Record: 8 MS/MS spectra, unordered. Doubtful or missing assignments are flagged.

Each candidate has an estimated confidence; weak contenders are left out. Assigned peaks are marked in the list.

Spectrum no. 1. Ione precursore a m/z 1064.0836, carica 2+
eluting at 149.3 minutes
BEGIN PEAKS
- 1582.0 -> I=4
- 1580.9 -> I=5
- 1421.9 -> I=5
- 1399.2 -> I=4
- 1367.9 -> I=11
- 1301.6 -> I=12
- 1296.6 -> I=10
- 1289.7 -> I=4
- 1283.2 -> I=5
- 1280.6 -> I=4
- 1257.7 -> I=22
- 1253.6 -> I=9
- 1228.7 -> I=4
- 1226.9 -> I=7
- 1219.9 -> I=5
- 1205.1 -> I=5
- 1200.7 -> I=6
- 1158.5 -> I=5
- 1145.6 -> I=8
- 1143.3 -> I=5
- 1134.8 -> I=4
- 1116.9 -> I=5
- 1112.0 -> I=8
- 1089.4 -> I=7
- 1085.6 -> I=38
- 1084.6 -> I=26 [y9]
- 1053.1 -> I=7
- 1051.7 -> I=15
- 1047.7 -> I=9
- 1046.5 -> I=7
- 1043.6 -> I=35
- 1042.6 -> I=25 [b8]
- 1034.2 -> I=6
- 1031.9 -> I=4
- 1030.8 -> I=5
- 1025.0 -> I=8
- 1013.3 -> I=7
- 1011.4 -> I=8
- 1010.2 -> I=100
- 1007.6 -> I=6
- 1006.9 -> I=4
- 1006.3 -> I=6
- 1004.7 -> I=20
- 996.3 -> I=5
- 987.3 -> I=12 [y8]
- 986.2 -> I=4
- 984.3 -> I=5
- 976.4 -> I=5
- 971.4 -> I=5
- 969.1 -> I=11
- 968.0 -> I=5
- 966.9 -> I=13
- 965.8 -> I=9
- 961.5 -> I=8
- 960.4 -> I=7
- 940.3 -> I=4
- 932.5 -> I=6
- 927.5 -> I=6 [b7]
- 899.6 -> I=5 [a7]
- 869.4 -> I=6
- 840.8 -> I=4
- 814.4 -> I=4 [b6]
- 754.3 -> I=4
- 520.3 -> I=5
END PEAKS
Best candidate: [+229.1629]-GPYPLGIDPIWNLATNR with an M+1 precursor
Est. probability: 35%
Close rivals: [+229.1629]-GPYPLGIDPIWN[+0.9840]LATNR, 5%; [+229.1629]-GPYPLGIDPIWNLATN[+0.9840]R, 5%
The extra dalton could be deamidation or an isotope peak.
Measured neutral mass: 2126.153 Da (M+1 peak)

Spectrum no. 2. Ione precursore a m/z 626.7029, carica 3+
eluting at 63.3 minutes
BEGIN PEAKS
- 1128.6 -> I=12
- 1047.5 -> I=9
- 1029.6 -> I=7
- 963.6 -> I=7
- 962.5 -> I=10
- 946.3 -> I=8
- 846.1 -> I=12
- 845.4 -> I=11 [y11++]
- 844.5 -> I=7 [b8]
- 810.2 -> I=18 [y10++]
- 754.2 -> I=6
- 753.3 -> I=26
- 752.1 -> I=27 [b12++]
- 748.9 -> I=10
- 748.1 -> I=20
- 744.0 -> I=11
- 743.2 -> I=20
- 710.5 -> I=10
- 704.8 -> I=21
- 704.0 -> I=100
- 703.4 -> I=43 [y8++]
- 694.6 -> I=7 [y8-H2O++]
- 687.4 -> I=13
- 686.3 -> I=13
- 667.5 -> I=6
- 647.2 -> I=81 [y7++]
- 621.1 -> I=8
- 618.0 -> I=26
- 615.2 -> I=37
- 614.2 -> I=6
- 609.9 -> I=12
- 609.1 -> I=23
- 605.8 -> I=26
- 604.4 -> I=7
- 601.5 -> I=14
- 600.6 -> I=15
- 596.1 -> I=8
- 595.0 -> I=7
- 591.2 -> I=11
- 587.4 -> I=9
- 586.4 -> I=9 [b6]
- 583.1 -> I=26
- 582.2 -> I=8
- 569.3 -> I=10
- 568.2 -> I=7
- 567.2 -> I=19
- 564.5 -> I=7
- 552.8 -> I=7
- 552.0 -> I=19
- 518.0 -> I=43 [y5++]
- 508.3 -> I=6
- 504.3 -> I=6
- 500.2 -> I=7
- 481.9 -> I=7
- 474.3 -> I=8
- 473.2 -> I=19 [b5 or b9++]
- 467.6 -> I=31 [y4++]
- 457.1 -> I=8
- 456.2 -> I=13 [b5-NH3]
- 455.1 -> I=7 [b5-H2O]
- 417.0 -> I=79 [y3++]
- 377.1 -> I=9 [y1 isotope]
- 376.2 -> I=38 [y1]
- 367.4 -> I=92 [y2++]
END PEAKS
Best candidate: STANVLEETTVK[+229.1629]K[+229.1629]
Est. probability: 99%
Error: -0.4 ppm | Backbone bonds with an ion: 9 of 12 | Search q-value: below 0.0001 | Organism: Homo sapiens | Measured neutral mass: 1877.087 Da

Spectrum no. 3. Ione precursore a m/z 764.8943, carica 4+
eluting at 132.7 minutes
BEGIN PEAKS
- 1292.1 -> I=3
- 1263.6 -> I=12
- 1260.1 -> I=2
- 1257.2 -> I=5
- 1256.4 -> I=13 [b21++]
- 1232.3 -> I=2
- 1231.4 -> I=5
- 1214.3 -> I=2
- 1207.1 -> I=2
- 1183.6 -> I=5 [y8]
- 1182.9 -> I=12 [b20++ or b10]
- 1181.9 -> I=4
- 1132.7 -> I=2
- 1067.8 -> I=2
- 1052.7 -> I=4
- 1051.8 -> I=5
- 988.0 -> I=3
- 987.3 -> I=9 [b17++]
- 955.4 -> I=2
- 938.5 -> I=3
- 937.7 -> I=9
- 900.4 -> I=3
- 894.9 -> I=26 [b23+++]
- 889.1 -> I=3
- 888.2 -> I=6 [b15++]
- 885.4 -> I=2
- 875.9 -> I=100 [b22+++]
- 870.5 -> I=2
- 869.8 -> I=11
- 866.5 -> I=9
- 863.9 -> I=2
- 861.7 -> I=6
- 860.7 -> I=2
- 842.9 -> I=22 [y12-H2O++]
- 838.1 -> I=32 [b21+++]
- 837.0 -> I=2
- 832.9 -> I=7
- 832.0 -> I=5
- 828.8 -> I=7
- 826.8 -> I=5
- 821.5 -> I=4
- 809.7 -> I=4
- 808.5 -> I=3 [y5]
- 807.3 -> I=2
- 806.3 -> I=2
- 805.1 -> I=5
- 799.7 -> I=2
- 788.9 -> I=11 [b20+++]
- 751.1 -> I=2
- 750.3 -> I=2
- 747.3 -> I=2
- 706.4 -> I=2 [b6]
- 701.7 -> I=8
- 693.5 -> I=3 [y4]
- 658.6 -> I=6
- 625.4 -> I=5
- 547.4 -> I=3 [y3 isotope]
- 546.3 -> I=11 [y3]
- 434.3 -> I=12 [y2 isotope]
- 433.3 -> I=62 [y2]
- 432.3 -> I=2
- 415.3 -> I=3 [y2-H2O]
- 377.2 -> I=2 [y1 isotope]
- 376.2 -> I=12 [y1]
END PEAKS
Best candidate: VEHINLHPELDGQEYVVEFDFLGK[+229.1629]
Est. probability: 99%
Error: -0.4 ppm | Backbone bonds with an ion: 9 of 23 | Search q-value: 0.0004 | Organism: Homo sapiens | Measured neutral mass: 3055.548 Da

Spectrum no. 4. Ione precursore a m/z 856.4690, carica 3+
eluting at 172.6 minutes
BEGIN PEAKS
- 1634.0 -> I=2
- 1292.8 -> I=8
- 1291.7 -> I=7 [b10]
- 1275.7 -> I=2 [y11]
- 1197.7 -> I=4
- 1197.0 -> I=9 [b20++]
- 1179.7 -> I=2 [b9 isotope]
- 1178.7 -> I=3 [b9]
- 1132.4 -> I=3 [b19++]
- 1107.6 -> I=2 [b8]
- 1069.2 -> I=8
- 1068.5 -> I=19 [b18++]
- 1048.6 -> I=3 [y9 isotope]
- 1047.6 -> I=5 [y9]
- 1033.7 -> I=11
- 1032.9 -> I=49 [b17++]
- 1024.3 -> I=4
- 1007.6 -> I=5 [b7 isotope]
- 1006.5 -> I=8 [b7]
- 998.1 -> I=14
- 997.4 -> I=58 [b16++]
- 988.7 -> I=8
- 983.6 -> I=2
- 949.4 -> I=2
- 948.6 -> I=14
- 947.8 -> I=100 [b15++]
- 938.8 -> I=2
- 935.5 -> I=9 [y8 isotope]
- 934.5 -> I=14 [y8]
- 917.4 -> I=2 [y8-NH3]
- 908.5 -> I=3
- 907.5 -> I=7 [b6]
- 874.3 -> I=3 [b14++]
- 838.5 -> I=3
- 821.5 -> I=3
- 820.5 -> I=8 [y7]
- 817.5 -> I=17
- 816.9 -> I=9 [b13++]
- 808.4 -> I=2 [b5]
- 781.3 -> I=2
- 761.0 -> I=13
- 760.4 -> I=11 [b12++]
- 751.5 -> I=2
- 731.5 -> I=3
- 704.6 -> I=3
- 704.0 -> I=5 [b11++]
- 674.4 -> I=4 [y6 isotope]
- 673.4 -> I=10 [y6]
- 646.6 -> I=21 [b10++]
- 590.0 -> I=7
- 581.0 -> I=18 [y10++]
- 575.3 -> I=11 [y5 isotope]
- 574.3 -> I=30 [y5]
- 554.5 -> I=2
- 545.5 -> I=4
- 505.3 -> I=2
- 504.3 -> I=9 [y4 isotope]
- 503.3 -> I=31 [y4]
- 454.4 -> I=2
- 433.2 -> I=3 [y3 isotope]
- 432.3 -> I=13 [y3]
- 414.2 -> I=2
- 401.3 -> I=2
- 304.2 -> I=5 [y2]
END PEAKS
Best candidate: [+229.1629]-QM[+15.9949]VFGVVTAIDLLNFVAAQER with an M+1 precursor
Est. probability: 99%
Backbone bonds with an ion: 16 of 20 | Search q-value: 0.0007 | Organism: Homo sapiens | Measured neutral mass: 2566.385 Da (M+1 peak)

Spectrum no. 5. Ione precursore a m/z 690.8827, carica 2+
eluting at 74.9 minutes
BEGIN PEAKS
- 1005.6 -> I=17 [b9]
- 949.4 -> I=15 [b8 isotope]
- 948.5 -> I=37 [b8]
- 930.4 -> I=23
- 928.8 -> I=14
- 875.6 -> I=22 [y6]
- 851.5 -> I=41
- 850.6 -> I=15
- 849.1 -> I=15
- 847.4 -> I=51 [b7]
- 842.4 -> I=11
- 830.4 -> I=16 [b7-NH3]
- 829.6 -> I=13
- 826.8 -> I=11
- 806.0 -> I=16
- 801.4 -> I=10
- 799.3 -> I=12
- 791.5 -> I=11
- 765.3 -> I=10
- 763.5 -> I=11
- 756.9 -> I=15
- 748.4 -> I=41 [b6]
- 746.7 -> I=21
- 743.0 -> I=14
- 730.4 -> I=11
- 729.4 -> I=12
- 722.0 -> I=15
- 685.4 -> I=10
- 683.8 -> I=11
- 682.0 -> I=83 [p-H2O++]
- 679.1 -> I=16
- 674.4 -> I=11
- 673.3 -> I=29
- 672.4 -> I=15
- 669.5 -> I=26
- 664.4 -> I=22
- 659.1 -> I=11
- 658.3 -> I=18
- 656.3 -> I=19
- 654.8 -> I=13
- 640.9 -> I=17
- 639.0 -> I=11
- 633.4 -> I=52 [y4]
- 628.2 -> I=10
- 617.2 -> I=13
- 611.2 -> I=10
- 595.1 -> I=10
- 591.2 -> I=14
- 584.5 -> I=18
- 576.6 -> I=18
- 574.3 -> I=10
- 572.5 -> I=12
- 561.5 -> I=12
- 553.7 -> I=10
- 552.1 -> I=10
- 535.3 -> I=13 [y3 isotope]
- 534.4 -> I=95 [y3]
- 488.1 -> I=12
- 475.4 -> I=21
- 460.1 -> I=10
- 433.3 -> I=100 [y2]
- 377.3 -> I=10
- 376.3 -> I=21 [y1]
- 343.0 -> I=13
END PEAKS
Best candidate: EVNYELVTGK[+229.1629]
Est. probability: 99%
Error: +0.7 ppm | Backbone bonds with an ion: 5 of 9 | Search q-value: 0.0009 | Organism: Homo sapiens | Measured neutral mass: 1379.751 Da

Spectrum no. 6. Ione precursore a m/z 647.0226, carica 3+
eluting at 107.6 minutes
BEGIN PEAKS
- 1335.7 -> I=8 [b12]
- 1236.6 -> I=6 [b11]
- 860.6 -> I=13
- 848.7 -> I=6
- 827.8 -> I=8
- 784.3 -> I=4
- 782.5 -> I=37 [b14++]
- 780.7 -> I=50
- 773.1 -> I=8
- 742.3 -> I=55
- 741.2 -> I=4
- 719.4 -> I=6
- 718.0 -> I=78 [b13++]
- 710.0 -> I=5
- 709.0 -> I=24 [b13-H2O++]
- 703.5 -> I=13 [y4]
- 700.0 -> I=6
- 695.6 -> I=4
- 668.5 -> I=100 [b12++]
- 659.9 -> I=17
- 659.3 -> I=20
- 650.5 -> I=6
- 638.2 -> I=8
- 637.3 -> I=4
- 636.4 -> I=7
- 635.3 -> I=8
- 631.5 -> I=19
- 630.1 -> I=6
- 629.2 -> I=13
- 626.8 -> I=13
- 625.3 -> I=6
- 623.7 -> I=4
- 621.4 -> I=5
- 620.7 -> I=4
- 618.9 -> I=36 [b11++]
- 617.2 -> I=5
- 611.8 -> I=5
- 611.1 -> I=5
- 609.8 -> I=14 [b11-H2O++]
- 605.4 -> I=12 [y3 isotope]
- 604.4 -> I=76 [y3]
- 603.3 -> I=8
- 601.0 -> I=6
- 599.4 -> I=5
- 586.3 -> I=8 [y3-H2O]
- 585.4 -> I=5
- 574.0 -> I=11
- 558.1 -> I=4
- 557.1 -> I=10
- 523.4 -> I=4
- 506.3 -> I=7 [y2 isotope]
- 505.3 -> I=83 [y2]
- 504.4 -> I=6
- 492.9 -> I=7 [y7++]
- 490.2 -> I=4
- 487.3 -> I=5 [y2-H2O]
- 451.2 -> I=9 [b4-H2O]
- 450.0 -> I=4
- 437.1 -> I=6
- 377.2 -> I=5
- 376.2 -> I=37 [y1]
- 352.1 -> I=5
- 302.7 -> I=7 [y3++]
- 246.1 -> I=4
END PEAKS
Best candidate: TYGFHFTTPALVVEK[+229.1629]
Est. probability: 90%
Error: +0.3 ppm | Backbone bonds with an ion: 5 of 14 | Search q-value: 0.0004 | Organism: Homo sapiens | Measured neutral mass: 1938.046 Da

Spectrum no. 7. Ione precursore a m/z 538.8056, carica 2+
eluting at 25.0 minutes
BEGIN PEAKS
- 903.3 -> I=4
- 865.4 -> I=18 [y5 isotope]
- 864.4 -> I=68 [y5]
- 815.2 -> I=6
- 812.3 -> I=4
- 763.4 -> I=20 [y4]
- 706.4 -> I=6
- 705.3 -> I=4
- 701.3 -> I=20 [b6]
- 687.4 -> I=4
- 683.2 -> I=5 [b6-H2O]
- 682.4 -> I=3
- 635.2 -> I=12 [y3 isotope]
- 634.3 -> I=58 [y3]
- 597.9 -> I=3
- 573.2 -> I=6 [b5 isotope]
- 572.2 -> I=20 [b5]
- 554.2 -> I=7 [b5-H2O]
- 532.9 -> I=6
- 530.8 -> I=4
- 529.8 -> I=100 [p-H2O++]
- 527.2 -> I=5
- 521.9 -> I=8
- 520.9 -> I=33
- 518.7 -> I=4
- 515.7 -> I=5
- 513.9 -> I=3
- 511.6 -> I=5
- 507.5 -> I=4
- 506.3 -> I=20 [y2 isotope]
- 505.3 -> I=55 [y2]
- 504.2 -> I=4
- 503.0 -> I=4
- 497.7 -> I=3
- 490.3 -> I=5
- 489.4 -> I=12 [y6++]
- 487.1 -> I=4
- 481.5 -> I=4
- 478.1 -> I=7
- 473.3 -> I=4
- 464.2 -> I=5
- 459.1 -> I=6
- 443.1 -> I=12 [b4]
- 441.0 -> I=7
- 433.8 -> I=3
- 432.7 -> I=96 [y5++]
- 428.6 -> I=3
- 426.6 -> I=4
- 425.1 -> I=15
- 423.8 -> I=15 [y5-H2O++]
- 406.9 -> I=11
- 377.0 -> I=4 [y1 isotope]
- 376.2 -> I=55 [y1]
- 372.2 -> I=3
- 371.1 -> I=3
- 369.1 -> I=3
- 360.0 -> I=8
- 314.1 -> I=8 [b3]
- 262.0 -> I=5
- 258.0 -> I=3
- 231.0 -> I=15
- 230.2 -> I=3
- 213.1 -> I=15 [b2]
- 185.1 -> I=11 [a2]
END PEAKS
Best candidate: VITEEEK[+229.1629]
Est. probability: 99%
Error: +0.2 ppm | Backbone bonds with an ion: 6 of 6 | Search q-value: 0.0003 | Measured neutral mass: 1075.597 Da

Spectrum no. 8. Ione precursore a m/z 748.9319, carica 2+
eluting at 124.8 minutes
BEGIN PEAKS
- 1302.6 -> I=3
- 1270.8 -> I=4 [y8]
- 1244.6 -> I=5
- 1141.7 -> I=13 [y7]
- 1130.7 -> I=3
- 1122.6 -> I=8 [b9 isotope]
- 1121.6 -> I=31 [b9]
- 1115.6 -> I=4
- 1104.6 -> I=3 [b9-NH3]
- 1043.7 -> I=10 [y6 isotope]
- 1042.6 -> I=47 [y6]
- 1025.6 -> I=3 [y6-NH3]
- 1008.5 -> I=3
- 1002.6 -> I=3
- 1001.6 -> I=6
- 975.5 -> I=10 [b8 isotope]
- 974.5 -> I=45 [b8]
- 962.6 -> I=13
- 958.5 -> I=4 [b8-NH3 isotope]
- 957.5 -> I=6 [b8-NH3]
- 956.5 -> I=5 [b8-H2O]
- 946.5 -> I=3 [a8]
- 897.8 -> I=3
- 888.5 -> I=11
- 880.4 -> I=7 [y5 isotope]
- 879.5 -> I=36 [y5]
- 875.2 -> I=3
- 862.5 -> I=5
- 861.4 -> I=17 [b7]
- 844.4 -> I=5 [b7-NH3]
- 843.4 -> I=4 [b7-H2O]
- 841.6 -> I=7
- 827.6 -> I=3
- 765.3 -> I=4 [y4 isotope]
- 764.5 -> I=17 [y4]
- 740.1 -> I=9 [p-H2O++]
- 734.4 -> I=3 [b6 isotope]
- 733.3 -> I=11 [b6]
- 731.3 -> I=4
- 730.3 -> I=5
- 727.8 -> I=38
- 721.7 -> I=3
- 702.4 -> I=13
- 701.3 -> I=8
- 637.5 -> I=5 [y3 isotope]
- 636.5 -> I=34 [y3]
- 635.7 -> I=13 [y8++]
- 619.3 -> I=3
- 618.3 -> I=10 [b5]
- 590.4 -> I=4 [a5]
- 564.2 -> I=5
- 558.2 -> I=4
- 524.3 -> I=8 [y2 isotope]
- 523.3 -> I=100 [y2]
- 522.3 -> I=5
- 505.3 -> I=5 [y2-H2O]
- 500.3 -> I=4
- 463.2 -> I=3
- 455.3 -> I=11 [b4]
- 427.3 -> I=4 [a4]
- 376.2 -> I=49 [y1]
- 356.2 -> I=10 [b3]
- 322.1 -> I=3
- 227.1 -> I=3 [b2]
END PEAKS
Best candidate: LLEVYDQLFK[+229.1629]
Est. probability: 99%
Error: +0.2 ppm | Backbone bonds with an ion: 8 of 9 | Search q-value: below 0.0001 | Organism: Homo sapiens | Measured neutral mass: 1495.849 Da

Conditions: Organism: Homo sapiens. Chemoproteomic target identification for a tau-aggregate clearing compound: SH-SY5Y cells were treated with photoaffinity/alkyne probe compounds with or without excess competitor compound, and probe-labelled proteins were enriched and quantified by TMT multiplexing. The study aims to find the protein targets (e.g. ER thioredoxin-domain proteins) that mediate tau aggregate clearance. Conditions of this sample: strain: SH-SY5Y; material: cell lysate; extract: streptavidin enrichment of probe-labelled proteins. The protein sample was treated with trypsin for digestion. Recorded with CID fragmentation (instrument: Orbitrap Fusion Lumos). Fragment masses are of low resolution, good to about 0.5 m/z.